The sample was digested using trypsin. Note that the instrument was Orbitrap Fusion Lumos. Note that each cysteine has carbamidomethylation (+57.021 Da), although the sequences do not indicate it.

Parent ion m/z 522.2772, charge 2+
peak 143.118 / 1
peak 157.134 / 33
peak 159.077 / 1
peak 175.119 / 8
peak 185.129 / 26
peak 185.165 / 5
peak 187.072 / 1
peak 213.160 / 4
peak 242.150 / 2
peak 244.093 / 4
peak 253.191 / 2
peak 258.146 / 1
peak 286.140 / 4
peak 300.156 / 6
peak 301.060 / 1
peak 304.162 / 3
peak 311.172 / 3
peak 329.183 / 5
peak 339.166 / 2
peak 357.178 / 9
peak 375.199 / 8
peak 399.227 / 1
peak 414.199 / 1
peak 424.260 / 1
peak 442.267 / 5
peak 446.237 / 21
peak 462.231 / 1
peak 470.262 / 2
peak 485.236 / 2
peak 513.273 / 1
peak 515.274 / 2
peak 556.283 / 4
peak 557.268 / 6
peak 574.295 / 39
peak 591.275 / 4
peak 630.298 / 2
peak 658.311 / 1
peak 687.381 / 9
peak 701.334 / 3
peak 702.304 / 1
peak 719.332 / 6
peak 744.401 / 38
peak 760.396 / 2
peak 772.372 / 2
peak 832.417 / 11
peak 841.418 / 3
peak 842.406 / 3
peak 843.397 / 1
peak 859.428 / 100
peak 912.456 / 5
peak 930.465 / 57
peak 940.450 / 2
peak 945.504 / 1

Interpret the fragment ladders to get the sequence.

The precursor appears at m/z 522.2772 with charge 2+; its neutral mass is 1042.540 Da.

y series, read from the C-terminus, beginning at water plus a proton (19.018):
y1 175.119: +156.101 = R
y2 304.162: +129.043 = E
y3 375.199: +71.037 = A
y4 446.237: +71.038 = A
y5 574.295: +128.058 = Q
y6 687.381: +113.086 = L/I
y7 744.401: +57.020 = G
y8 859.428: +115.027 = D
y9 930.465: +71.037 = A
Intact peptide (MH+) less the final y ion: 113.08 = L/I

b series | from N-terminus | start H+ (1.007):
b2 185.129: +184.122 = a gap consistent with A + L/I
b3 300.156: +115.027 = D
b4 357.178: +57.022 = G
b5 470.262: +113.084 = L/I

The match is the peptide IADGLQAAER. Its calculated mass is 1042.541 Da. The masses do not tell L from I, so that choice is not read from the ladders.

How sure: 99%
Peak labels: 157.134 a2 | 175.119 y1 | 185.129 b2 | 187.072 internal-AD | 242.150 internal-LQ | 244.093 internal-ADG | 286.140 internal-DGL | 300.156 b3 | 304.162 y2 | 329.183 a4 | 339.166 b4-H2O | 357.178 b4 | 375.199 y3 | 414.199 internal-DGLQ | 442.267 a5 | 446.237 y4 | 470.262 b5 | 513.273 precursor-H2O^2 | 556.283 y5-H2O | 557.268 y5-NH3 | 574.295 y5 | 687.381 y6 | 744.401 y7 | 841.418 y8-H2O | 842.406 y8-NH3 | 859.428 y8 | 912.456 y9-H2O | 930.465 y9
Probable second peptide in the scan: TGNAADWGPR (2+), giving 159.077 b2 | 515.274 y4 | 630.298 y5 | 701.334 y6 | 772.372 y7